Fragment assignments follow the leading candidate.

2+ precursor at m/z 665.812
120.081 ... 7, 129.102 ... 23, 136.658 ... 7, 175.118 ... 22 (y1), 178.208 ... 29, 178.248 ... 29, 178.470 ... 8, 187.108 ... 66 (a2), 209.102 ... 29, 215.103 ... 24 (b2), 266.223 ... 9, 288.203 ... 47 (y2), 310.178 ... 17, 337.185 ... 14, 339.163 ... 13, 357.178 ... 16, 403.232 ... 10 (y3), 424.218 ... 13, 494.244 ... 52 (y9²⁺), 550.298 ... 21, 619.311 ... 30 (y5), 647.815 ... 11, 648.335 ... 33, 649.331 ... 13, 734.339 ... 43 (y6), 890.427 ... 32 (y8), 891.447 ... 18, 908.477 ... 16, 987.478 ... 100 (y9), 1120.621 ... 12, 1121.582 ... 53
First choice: DVEPGVDTDDLR (almost certain)
Chemical formula: C54H87N15O24 | Calculated monoisotopic mass: 1329.6048 Da | Cleavages seen: 8 of 11 | Order not fixed by the main ion series: D1-V2, G5-V6, T8-D9

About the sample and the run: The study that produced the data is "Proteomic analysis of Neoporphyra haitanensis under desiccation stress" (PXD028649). Source species: Pyropia haitanensis. Experimental condition: material: thalli; treatment: hydrated (control). The peptides result from digestion with trypsin. Instrument: Orbitrap Fusion Lumos (fragmentation by HCD).